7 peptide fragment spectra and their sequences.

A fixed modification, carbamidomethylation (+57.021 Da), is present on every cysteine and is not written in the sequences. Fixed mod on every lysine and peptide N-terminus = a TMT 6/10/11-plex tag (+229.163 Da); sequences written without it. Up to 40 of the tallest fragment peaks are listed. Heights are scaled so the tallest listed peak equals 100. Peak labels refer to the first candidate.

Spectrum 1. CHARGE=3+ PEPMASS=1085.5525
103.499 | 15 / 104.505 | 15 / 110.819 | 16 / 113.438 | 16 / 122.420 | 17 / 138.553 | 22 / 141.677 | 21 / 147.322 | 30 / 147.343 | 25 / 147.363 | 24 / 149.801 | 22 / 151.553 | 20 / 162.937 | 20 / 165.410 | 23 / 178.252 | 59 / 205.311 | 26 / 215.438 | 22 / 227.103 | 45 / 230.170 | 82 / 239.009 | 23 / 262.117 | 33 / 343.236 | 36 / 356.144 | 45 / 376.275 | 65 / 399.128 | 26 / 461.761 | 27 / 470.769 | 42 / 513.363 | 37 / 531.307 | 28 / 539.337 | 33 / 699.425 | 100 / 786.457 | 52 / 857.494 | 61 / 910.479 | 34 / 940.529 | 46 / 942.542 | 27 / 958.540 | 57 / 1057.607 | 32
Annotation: 376.275 -> y1 +K, 539.337 -> y2 +Y, 910.479 -> y5 +NQE, 513.363 -> b3 +LLG, 699.425 -> b5 +AD, 786.457 -> b6 +S, 857.494 -> b7 +A, 958.540 -> b8 +T, 1057.607 -> b9 +V, 940.529 -> b8-H2O, 356.144 -> int EPE, 230.170 -> whole tag
Candidate peptides: {"LLGADSATVFNIQEPEEETANQEYK": "90%"}
Chemical formula: C137[13C]8H226N32[15N]2O50 | Measured neutral mass: 3253.636 Da

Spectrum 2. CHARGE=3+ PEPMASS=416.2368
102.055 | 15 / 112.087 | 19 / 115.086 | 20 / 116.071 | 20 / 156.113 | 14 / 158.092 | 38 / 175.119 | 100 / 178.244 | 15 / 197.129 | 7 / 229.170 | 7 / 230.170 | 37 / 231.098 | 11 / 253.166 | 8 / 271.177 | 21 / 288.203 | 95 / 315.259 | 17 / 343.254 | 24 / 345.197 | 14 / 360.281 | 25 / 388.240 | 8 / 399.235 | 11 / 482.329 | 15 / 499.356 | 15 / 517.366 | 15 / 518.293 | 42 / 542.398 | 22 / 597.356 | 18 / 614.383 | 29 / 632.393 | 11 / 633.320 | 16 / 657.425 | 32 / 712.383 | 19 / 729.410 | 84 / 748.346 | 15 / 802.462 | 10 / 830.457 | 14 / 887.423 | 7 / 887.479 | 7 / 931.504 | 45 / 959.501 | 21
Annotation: 175.119 -> y1 +R, 288.203 -> y2 +L, 518.293 -> y4 +TE, 633.320 -> y5 +D, 748.346 -> y6 +D, 343.254 -> b1 +L, 499.356 -> b2 +R, 614.383 -> b3 +D, 729.410 -> b4 +D, 830.457 -> b5 +T, 959.501 -> b6 +E, 158.092 -> y1-NH3, 271.177 -> y2-NH3, 399.235 -> y3-H2O, 887.423 -> y7-NH3, 482.329 -> b2-NH3, 597.356 -> b3-NH3, 712.383 -> b4-NH3, 315.259 -> a1, 802.462 -> a5, 931.504 -> a6, 231.098 -> int TE, 102.055 -> imm. E, 112.087 -> imm. R-NH3, 230.170 -> whole tag
Candidate peptides: {"LRDDTELR": "99%"}
Chemical formula: C49[13C]4H92N15[15N]O18 | Measured neutral mass: 1245.689 Da

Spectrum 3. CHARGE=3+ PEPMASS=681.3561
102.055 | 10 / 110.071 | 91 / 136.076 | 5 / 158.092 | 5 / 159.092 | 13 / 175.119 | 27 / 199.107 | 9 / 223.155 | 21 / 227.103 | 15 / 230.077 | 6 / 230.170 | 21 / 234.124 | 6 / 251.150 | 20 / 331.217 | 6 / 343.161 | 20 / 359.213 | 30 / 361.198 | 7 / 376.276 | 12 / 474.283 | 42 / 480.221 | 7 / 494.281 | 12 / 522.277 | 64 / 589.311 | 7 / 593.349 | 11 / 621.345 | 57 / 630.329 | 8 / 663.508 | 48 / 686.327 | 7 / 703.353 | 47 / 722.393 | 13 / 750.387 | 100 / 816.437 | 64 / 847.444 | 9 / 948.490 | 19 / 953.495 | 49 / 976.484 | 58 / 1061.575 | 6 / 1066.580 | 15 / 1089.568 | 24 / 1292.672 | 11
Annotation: 175.119 -> y1 +R, 361.198 -> y2 +W, 474.283 -> y3 +L, 589.311 -> y4 +D, 703.353 -> y5 +N, 816.437 -> y6 +I, 953.495 -> y7 +H, 1066.580 -> y8 +L, 1292.672 -> y10 +PE, 359.213 -> b1 +E, 522.277 -> b2 +Y, 621.345 -> b3 +V, 750.387 -> b4 +E, 847.444 -> b5 +P, 976.484 -> b6 +E, 1089.568 -> b7 +L, 158.092 -> y1-NH3, 686.327 -> y5-NH3, 331.217 -> a1, 494.281 -> a2, 593.349 -> a3, 722.393 -> a4, 948.490 -> a6, 1061.575 -> a7, 199.107 -> int EP-CO, 223.155 -> int LH-CO, 227.103 -> int EP, 230.077 -> int ND, 251.150 -> int LH, 343.161 -> int IND, 480.221 -> int HIND, 102.055 -> imm. E, 110.071 -> imm. H, 136.076 -> imm. Y, 159.092 -> imm. W, 230.170 -> whole tag
Candidate peptides: {"EYVEPELHINDLWR": "99%"}
Chemical formula: C91[13C]4H141N22[15N]O27 | Measured neutral mass: 2041.046 Da

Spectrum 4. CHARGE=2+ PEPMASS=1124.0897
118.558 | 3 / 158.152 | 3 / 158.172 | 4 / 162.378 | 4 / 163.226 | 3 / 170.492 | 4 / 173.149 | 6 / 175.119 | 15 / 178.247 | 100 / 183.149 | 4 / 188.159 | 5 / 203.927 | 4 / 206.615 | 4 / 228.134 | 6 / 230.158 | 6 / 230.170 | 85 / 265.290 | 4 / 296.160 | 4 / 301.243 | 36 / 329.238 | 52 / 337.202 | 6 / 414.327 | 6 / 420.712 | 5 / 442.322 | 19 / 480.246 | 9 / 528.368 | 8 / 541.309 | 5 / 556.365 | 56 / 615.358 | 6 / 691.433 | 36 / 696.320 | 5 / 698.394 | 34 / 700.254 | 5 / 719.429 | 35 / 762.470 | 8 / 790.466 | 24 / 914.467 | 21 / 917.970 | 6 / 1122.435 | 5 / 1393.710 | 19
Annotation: 175.119 -> y1 +R, 615.358 -> y5, 329.238 -> b1 +V, 442.322 -> b2 +L, 556.365 -> b3 +N, 719.429 -> b4 +Y, 790.466 -> b5 +A, 698.394 -> y6-CH4SO, 914.467 -> y8-CH4SO, 1393.710 -> y13-CH4SO, 301.243 -> a1, 414.327 -> a2, 528.368 -> a3, 691.433 -> a4, 762.470 -> a5, 480.246 -> int PGPLD, 230.170 -> whole tag
Candidate peptides: {"VLNYAPGPLDTDM[Oxidation]QQLAR": "90%"}
Chemical formula: C95[13C]4H160N25[15N]O31S | Measured neutral mass: 2246.165 Da

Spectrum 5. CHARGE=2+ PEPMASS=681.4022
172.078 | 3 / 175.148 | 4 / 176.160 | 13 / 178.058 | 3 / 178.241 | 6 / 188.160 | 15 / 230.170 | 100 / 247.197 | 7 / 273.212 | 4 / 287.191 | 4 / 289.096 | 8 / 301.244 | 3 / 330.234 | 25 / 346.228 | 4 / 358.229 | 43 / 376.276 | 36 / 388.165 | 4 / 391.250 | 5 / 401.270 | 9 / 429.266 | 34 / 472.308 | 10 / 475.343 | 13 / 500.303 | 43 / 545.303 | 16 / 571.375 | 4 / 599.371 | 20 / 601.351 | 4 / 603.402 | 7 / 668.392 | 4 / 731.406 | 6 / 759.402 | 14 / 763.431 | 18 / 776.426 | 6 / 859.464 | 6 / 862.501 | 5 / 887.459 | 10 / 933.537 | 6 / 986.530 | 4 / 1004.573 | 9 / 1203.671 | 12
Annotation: 376.276 -> y1 +K, 475.343 -> y2 +V, 603.402 -> y3 +Q, 763.431 -> y4 +C, 862.501 -> y5 +V, 933.537 -> y6 +A, 1004.573 -> y7 +A, 358.229 -> b1 +Q, 429.266 -> b2 +A, 500.303 -> b3 +A, 599.371 -> b4 +V, 759.402 -> b5 +C, 887.459 -> b6 +Q, 986.530 -> b7 +V, 330.234 -> a1, 401.270 -> a2, 472.308 -> a3, 571.375 -> a4, 731.406 -> a5, 859.464 -> a6, 289.096 -> int CQ, 388.165 -> int VCQ, 230.170 -> whole tag
Candidate peptides: {"QAAVCQVK": "99%"}
Chemical formula: C53[13C]8H106N14[15N]2O16S | Measured neutral mass: 1360.790 Da

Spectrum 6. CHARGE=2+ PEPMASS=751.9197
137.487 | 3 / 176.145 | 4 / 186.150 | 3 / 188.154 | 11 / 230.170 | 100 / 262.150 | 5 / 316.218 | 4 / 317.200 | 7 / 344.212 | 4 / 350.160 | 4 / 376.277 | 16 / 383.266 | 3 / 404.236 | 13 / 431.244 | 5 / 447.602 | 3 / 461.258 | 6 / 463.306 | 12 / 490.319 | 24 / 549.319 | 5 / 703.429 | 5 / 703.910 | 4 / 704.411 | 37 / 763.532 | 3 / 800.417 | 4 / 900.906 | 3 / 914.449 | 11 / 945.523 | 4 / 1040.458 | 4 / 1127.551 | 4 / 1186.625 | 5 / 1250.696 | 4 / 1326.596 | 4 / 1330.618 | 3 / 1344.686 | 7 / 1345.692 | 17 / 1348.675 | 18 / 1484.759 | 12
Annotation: 376.277 -> y1 +K, 490.319 -> y2 +N, 703.429 -> y4 +NV, 945.523 -> y7 +GGQ, 1186.625 -> y10 +SGP, 317.200 -> b1 +S, 404.236 -> b2 +S, 461.258 -> b3 +G, 800.417 -> b7, 914.449 -> b8 +N, 1127.551 -> b10 +VN, 230.170 -> whole tag
Candidate peptides: {"SSGPGGQNVNK": "99%"}
Chemical formula: C57[13C]8H109N17[15N]2O21 | Measured neutral mass: 1501.825 Da

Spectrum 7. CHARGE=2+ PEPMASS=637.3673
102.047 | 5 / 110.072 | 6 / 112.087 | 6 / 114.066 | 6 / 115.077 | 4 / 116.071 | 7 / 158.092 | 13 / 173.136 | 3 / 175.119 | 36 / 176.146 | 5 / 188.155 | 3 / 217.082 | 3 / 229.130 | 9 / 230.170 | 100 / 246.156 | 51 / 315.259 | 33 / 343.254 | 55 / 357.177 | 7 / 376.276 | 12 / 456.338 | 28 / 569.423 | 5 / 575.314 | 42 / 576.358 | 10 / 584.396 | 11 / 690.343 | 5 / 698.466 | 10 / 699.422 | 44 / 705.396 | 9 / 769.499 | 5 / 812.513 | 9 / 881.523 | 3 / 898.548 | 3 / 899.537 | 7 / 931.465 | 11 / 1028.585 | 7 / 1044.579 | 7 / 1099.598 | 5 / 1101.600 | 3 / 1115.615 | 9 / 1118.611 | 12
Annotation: 175.119 -> y1 +R, 246.156 -> y2 +A, 575.314 -> y5 +ISE, 690.343 -> y6 +D, 343.254 -> b1 +L, 456.338 -> b2 +L, 584.396 -> b3 +Q, 699.422 -> b4 +D, 812.513 -> b5 +I, 899.537 -> b6 +S, 1028.585 -> b7 +E, 158.092 -> y1-NH3, 229.130 -> y2-NH3, 881.523 -> b6-H2O, 315.259 -> a1, 217.082 -> int SE, 357.177 -> int LQD, 112.087 -> imm. R-NH3, 230.170 -> whole tag
Candidate peptides: {"LLQDISEAR": "99%"}
Chemical formula: C52[13C]4H97N14[15N]O18 | Measured neutral mass: 1272.720 Da

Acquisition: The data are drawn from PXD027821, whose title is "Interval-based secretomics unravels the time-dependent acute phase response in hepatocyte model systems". Sample organism: Homo sapiens. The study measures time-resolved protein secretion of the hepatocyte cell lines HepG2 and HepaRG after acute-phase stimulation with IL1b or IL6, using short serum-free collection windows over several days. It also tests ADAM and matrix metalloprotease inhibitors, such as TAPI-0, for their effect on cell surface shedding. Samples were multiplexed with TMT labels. Secretomes dried, processed by SP3, digested with trypsin/LysC, TMT-labelled, pooled, high-pH reversed-phase fractionated into 8 fractions; nanoLC C18 50 cm, DDA on Q Exactive Plus or Orbitrap Fusion Lumos. Protease: trypsin.